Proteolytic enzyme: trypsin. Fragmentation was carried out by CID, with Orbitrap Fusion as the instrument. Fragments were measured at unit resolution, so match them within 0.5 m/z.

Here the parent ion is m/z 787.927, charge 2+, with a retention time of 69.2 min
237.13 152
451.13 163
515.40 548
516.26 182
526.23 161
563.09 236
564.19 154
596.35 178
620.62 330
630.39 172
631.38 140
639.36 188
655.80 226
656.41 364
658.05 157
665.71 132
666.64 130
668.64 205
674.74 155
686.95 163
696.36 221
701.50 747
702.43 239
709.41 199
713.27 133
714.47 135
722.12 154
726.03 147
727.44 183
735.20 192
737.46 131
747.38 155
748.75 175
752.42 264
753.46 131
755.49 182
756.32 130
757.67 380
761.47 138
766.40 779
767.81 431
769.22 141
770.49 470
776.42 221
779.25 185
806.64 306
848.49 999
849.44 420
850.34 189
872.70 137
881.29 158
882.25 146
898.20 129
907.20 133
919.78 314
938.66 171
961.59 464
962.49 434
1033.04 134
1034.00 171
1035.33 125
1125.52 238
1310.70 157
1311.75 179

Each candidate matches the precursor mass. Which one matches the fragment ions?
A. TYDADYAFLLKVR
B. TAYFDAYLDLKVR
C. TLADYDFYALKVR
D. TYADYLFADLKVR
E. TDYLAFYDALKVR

Select D (TYADYLFADLKVR). b and y ion matches: 6 for A, 5 for B, 3 for C, 12 for D and 4 for E.

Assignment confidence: almost certain, 99%
Labelled peaks: 515.40 is y4, 630.39 is y5, 701.50 is y6, 848.49 is y7, 961.59 is y8, 563.09 is y9++, 620.62 is y10++, 1310.70 is y11, 655.80 is y11++, 737.46 is y12++, 451.13 is b4, 727.44 is b6, 596.35 is b5-H2O, 709.41 is b6-H2O, 237.13 is a2, 779.25 is parent-H2O++, 516.26 is y4 13C, 702.43 is y6 13C, 849.44 is y7 13C